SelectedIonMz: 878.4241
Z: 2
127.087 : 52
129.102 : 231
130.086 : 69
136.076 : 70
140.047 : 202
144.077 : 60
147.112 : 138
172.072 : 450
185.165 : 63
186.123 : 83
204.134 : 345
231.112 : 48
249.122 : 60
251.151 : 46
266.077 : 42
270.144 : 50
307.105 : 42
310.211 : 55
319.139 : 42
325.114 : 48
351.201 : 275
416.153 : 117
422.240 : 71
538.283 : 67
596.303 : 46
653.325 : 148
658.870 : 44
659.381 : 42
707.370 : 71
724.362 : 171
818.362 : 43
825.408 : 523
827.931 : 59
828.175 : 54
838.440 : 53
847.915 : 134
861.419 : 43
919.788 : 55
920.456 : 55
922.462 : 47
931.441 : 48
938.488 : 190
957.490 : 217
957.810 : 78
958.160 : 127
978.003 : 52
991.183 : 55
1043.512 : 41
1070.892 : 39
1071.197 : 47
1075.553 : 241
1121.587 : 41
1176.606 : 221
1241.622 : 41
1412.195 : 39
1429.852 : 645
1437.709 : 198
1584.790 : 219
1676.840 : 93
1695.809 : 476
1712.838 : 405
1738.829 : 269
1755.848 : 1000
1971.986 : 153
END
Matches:
- [Carbamyl]-QFNFTHITAGSSAFGK	high
PTMs: carbamylation on the N-terminus; Precursor error: -2.3 ppm; Bonds covered: 13 of 15; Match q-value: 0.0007; Protein's organism: Nematostella vectensis; Neutral mass: 1754.834 Da
Peak labels:
| m/z | ion |
|---|---|
| 129.102 | y(1)-18 |
| 130.086 | y(1)-17 |
| 144.077 | a(1) |
| 147.112 | y(1) |
| 172.072 | b(1) |
| 186.123 | y(2)-18 |
| 204.134 | y(2) |
| 319.139 | b(2) |
| 351.201 | y(3) |
| 416.153 | b(3)-17 |
| 422.240 | y(4) |
| 538.283 | y(11)^2 |
| 596.303 | y(6) |
| 653.325 | y(7) |
| 724.362 | y(8) |
| 818.362 | b(6) |
| 825.408 | y(9) |
| 931.441 | b(7) |
| 938.488 | y(10) |
| 1075.553 | y(11) |
| 1176.606 | y(12) |
| 1437.709 | y(14) |
| 1584.790 | y(15) |
| 1755.848 | p |

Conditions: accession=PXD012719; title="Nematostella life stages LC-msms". The sample was prepared from Nematostella vectensis. The enzyme used for digestion was trypsin. What were the spectra measured on? Q Exactive. Fragment m/z values are singly charged equivalents where a charge could be assigned, and as recorded otherwise.